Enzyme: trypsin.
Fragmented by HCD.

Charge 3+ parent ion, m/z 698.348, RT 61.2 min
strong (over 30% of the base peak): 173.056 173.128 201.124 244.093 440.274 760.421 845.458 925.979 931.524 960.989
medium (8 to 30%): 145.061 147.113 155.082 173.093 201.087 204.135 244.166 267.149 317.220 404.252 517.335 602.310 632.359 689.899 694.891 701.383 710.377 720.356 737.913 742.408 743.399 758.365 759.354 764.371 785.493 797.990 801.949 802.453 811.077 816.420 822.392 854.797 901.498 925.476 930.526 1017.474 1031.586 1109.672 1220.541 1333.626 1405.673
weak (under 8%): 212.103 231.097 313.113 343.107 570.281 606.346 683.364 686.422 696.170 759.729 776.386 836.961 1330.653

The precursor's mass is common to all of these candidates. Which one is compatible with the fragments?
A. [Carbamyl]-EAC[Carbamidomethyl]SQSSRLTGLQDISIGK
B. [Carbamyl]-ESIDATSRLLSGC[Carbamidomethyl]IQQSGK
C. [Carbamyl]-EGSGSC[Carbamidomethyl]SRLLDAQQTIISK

A = [Carbamyl]-EAC[Carbamidomethyl]SQSSRLTGLQDISIGK. b and y ions that find a matching peak: 18 for A, 4 for B and 3 for C.

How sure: 99%
Ion assignments: a1 at 145.061 | y1 at 147.113 | b1 at 173.056 | int IS-28 at 173.128 | int IS at 201.124 | y2 at 204.135 | b2 at 244.093 | y3 at 317.220 | y4 at 404.252 | y5 at 517.335 | y6 at 632.359 | y14^2 at 737.913 | y7-18 at 742.408 | y7-17 at 743.399 | y7 at 760.421 | y15^2 at 801.949 | y15^2 13C at 802.453 | y16-17^2 at 836.961 | y16^2 at 845.458 | y17^2 at 925.476 | y9 at 930.526 | y9 13C at 931.524 | y18^2 at 960.989 | y10 at 1031.586 | b11 at 1220.541 | b12 at 1333.626